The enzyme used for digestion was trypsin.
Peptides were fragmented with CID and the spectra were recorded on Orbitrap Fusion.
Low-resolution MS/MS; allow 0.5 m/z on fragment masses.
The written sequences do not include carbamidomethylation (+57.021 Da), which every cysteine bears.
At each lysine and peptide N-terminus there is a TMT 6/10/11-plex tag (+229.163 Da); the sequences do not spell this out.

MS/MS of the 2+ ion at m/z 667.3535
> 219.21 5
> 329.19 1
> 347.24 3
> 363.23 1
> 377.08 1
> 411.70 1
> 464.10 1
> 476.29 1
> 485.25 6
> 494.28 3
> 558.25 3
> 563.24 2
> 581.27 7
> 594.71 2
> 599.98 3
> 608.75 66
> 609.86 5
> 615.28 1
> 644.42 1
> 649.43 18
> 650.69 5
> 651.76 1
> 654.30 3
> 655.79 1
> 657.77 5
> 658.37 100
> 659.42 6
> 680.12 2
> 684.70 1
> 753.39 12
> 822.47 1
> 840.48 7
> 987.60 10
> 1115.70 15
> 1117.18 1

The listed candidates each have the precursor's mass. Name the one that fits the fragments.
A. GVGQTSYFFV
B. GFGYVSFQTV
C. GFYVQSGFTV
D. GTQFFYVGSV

(B)

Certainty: 0.99
Ion assignments: 658.37 -> p-H2O²⁺; 1115.70 -> b8; 753.39 -> b5; 987.60 -> b7; 581.27 -> y5; 840.48 -> b6; 219.21 -> y2; 654.30 -> b4; 494.28 -> y4; 347.24 -> y3; 822.47 -> b6-H2O